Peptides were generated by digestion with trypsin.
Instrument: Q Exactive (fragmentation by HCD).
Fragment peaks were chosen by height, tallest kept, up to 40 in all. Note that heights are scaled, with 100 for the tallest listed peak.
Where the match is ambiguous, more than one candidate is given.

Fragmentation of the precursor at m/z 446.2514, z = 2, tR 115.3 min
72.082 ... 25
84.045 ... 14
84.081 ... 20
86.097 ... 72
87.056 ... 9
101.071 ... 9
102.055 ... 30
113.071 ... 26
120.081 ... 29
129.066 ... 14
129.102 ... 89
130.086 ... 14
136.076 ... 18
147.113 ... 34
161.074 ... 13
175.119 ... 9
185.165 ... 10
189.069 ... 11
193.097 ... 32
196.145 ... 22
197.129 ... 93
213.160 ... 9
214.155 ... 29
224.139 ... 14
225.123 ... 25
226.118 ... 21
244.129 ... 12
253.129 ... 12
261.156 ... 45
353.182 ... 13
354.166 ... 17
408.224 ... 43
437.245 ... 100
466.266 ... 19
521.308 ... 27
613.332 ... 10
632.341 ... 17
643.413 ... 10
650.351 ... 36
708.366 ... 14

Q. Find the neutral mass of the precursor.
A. 890.488 Da, where the mass equals 2 times (m/z − 1.00728).

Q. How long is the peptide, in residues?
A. The peptide has 7 residues.

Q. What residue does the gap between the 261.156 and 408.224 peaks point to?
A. Peak-to-peak difference 147.068; matches phenylalanine (F), residue mass 147.068.

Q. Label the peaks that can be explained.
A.
* 147.113 = y1
* 261.156 = y2
* 408.224 = y3
* 521.308 = y4
* 650.351 = y5
* 129.102 = y1-H2O
* 130.086 = y1-NH3
* 244.129 = y2-NH3
* 632.341 = y5-H2O
* 224.139 = b2-H2O
* 225.123 = b2-NH3
* 353.182 = b3-H2O
* 354.166 = b3-NH3
* 466.266 = b4-H2O
* 613.332 = b5-H2O
* 101.071 = a1
* 214.155 = a2
* 437.245 = p-H2O++
* 84.045 = immonium E-H2O
* 84.081 = immonium K-NH3
* 86.097 = immonium L/I
* 87.056 = immonium N
* 102.055 = immonium E
* 120.081 = immonium F

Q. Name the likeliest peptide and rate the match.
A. QIELFNK (0.99)

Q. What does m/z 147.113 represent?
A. The ion y1 gives the peak at m/z 147.113; it corresponds to the last residue (K), charge 1+.